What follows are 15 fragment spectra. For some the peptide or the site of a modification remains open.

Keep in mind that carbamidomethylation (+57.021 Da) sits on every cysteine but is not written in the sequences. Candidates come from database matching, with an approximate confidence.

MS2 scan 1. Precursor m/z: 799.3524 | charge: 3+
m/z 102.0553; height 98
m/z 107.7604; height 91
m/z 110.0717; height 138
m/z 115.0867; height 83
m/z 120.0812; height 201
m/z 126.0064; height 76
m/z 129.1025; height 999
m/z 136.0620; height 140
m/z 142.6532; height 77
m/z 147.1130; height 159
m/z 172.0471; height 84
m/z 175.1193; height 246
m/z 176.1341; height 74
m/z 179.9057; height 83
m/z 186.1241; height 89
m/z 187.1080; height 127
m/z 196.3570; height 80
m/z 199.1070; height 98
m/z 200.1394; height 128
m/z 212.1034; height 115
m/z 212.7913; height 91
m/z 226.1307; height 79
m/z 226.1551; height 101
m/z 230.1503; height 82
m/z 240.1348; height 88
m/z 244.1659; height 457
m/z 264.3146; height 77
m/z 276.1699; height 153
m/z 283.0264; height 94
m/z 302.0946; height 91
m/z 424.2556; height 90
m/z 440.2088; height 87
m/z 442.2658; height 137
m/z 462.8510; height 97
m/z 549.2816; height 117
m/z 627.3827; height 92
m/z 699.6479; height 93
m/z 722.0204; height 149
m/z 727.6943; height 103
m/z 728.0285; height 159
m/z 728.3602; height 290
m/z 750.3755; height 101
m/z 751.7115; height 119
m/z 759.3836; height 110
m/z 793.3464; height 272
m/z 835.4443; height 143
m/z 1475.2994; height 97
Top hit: unknown

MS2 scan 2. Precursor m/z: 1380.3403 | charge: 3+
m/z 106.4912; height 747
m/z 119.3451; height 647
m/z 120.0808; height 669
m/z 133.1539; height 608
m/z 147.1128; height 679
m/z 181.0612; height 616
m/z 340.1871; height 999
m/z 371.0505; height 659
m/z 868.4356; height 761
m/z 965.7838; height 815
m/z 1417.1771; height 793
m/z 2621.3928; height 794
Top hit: unknown

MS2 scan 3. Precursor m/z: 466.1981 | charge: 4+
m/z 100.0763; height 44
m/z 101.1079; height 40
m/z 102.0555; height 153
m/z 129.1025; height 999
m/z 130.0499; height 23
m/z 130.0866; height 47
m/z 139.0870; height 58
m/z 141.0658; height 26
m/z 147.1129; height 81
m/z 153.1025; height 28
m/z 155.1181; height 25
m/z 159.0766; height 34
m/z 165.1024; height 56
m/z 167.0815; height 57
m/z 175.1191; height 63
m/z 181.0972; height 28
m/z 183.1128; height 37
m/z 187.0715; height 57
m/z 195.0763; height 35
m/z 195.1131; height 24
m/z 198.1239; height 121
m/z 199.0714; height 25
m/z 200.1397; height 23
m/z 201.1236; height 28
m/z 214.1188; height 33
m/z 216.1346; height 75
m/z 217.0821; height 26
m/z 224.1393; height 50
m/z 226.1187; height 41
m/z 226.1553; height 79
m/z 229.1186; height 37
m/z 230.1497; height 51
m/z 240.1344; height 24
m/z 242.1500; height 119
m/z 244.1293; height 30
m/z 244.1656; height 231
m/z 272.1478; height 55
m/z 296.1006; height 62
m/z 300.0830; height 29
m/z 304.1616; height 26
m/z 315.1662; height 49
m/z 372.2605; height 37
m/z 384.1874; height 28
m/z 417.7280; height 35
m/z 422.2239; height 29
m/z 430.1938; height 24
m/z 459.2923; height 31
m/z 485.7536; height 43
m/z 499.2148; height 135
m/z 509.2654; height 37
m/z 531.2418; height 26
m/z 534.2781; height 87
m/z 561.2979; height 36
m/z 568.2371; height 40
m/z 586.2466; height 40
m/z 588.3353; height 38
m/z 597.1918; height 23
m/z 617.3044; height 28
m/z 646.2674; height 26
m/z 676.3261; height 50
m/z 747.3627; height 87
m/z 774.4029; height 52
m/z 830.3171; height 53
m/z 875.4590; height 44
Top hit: no reliable match

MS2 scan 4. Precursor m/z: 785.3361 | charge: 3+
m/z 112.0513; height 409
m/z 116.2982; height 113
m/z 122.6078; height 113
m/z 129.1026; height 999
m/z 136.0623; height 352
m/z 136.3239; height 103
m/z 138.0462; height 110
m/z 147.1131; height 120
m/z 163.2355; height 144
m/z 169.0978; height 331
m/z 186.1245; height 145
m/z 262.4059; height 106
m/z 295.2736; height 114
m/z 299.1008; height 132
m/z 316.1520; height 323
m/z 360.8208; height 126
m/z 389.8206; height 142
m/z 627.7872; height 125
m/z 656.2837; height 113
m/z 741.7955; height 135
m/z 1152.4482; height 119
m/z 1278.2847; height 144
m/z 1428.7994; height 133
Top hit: unassigned

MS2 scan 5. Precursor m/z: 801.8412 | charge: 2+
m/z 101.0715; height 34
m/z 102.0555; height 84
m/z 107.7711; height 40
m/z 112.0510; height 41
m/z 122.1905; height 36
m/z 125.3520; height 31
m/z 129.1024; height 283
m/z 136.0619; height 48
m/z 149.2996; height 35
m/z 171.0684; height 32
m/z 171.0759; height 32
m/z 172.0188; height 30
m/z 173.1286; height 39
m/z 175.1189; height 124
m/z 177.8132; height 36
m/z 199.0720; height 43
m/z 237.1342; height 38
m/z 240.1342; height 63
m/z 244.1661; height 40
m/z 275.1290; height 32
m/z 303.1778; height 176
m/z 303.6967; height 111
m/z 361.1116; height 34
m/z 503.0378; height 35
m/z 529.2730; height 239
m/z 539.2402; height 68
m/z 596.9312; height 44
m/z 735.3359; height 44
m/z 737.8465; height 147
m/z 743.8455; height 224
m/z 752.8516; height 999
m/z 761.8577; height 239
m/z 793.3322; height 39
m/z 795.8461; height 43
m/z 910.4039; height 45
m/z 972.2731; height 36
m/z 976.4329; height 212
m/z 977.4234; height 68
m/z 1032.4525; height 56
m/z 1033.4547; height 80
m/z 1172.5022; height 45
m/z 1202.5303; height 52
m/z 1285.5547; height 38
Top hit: not identified

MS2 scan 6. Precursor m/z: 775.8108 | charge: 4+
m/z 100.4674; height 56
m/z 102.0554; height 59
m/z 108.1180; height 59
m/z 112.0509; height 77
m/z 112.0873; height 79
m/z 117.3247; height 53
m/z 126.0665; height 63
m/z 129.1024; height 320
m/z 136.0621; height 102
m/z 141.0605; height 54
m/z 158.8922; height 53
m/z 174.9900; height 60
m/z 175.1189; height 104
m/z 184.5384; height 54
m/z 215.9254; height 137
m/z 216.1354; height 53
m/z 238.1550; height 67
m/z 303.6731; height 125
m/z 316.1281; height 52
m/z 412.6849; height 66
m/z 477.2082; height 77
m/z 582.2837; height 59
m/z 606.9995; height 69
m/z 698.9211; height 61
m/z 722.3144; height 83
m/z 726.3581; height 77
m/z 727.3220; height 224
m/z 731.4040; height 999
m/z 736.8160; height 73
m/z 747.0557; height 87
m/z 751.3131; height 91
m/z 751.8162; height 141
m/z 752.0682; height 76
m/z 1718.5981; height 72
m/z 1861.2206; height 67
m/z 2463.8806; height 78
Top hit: no reliable match

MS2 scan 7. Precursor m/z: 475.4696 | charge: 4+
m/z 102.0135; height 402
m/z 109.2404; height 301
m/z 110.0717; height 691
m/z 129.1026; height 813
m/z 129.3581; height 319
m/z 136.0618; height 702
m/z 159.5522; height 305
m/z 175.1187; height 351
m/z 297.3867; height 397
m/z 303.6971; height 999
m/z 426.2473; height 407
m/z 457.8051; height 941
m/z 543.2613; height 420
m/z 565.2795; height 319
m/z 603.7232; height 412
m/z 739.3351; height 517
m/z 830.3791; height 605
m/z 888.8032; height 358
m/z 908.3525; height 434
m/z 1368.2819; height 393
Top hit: no reliable match

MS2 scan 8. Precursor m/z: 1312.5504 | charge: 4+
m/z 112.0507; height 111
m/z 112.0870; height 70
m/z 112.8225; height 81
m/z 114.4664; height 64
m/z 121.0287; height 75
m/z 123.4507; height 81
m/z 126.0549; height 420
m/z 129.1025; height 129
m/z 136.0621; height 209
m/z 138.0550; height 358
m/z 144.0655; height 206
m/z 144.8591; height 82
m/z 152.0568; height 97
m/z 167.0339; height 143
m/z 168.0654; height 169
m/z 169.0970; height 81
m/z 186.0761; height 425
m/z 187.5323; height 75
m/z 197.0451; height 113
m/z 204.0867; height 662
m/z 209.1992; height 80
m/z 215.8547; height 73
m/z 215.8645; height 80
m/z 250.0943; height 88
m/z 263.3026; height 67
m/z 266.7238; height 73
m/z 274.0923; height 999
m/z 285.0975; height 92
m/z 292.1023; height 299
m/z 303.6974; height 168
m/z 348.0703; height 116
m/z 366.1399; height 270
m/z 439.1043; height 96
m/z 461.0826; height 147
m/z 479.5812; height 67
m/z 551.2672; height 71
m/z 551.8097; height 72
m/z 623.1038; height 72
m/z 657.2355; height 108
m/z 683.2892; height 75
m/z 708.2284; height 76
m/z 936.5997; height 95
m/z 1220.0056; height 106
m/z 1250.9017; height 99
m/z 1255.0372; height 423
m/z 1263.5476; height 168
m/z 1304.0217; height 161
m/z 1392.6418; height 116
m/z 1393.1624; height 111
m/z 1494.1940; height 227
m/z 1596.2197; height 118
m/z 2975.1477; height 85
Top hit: no reliable match

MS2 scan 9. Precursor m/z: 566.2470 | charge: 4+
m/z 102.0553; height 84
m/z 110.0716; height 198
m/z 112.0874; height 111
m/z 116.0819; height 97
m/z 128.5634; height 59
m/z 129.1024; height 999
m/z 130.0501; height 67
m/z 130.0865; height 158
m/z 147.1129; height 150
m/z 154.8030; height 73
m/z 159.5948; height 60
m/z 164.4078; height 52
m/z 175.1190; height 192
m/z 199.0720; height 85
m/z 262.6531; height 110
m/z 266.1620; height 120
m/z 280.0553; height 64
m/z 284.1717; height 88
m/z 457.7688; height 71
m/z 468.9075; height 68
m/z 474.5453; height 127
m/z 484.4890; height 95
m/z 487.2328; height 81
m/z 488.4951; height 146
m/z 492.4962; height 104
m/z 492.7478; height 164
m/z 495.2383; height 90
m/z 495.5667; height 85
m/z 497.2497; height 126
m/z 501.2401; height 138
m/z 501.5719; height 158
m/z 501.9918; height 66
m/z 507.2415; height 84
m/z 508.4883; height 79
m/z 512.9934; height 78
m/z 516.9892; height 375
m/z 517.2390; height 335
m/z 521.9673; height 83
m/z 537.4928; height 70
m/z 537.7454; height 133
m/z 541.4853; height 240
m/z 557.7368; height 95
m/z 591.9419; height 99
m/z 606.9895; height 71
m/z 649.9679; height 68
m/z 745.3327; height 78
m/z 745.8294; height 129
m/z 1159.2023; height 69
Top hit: no confident match

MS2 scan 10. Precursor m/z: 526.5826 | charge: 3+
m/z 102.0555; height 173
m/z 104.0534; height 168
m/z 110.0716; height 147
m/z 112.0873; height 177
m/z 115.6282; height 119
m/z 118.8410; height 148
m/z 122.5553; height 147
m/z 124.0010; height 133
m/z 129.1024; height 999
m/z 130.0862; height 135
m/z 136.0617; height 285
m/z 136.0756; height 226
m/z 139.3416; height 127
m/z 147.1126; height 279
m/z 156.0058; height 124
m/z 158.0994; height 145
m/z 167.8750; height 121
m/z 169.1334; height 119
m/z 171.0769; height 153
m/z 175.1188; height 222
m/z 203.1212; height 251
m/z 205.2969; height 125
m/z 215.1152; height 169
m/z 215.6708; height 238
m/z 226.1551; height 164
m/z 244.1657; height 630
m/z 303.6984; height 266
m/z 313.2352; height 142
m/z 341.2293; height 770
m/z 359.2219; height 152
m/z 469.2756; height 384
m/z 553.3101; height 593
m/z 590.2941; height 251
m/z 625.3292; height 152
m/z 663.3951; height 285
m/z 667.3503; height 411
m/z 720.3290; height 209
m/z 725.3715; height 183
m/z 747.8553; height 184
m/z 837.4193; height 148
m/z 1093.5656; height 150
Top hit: unassigned

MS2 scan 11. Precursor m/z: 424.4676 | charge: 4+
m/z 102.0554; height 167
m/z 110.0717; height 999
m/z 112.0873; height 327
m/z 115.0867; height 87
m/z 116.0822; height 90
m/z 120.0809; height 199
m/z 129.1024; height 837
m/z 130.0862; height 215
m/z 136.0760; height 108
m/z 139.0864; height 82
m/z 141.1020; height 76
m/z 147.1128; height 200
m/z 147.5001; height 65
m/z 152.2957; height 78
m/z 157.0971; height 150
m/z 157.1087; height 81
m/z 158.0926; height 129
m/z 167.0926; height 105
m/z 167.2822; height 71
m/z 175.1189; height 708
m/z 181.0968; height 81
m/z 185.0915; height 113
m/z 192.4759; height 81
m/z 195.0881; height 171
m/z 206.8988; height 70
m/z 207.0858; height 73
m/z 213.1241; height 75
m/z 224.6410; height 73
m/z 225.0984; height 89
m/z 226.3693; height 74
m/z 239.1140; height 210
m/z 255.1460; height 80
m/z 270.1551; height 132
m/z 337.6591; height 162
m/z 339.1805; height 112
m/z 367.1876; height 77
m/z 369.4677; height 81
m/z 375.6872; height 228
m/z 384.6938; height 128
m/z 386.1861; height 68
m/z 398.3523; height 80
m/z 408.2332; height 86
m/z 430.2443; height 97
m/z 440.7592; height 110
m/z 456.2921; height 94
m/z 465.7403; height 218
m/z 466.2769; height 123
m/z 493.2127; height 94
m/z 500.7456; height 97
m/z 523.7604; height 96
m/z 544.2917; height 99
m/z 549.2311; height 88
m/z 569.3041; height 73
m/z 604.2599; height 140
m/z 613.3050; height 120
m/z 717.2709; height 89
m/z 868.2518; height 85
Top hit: unidentified

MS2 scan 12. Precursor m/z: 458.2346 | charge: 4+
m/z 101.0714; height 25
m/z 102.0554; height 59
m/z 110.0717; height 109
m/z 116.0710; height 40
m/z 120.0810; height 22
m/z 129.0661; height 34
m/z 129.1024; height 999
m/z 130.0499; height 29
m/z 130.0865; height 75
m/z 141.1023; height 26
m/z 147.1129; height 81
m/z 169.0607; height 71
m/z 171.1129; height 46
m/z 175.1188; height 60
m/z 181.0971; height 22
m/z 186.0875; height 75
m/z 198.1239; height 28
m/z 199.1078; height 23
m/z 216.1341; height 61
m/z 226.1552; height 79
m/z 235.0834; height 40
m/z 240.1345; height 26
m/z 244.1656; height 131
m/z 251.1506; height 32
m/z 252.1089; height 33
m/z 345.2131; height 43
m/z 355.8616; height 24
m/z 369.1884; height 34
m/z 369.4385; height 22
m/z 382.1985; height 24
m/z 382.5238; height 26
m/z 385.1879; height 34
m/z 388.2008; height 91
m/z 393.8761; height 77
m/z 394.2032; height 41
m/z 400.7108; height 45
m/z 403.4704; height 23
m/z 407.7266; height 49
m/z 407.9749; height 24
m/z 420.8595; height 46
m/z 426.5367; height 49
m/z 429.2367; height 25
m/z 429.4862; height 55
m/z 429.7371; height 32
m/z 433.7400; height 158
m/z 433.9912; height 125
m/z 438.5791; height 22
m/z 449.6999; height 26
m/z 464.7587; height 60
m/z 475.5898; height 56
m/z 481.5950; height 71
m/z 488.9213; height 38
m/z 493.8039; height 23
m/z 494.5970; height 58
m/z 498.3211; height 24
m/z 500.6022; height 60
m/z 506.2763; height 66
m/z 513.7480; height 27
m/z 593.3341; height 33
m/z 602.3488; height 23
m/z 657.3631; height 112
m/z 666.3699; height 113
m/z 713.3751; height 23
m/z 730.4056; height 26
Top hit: unidentified

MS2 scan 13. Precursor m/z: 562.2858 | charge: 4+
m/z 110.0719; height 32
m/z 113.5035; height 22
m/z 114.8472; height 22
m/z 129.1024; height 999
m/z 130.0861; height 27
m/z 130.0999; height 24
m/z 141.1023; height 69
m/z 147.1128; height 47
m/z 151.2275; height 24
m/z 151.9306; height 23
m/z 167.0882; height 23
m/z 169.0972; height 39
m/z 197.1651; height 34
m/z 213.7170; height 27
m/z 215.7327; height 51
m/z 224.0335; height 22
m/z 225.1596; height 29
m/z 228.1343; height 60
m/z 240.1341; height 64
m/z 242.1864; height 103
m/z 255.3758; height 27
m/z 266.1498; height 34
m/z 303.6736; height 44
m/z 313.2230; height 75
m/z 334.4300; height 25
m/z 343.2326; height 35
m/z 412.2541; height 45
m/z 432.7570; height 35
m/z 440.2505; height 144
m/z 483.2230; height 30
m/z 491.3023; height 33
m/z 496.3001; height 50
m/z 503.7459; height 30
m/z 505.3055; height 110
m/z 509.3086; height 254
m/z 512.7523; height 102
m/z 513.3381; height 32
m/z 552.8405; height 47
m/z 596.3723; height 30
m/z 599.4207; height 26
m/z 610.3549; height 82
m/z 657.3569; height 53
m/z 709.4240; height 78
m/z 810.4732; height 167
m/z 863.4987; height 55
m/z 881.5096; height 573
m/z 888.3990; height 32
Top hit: no peptide assigned

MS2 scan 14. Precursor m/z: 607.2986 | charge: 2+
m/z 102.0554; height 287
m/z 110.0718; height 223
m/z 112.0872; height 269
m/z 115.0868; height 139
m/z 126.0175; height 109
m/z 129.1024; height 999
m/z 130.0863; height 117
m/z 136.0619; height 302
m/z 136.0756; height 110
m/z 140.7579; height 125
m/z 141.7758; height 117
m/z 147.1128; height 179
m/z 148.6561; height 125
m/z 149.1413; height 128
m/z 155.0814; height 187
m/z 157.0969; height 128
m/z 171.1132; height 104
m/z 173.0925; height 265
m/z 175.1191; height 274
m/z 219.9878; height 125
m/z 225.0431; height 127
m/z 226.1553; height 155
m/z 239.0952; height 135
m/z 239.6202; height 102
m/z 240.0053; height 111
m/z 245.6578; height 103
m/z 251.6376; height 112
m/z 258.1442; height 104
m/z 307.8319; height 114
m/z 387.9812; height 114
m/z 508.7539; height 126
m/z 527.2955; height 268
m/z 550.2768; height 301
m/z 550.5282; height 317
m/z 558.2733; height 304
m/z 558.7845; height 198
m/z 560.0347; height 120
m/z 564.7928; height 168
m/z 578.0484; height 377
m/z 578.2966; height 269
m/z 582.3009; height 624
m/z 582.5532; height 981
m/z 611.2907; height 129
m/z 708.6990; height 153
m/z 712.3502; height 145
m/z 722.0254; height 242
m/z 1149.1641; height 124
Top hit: unidentified

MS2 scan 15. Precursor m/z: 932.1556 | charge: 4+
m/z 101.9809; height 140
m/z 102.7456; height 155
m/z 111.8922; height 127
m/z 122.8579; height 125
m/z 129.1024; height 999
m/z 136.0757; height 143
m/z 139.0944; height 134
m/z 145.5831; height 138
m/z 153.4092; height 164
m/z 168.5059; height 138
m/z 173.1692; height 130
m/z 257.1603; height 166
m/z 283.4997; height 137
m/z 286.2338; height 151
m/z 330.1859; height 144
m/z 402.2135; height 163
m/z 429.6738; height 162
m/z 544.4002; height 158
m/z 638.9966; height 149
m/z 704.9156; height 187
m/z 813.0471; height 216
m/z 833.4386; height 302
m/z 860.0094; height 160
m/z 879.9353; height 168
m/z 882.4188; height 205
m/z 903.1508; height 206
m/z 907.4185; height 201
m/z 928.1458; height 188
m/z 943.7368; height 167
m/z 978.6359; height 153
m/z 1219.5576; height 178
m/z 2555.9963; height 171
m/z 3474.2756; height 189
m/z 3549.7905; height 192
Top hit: unknown

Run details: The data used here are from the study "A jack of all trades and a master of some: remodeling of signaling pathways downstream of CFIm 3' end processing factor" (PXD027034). Species of origin: Homo sapiens. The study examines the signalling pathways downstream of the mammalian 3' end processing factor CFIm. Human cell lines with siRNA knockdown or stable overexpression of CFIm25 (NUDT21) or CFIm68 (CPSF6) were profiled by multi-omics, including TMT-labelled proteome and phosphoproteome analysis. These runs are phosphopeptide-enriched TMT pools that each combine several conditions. Instrument of acquisition: Q Exactive HF.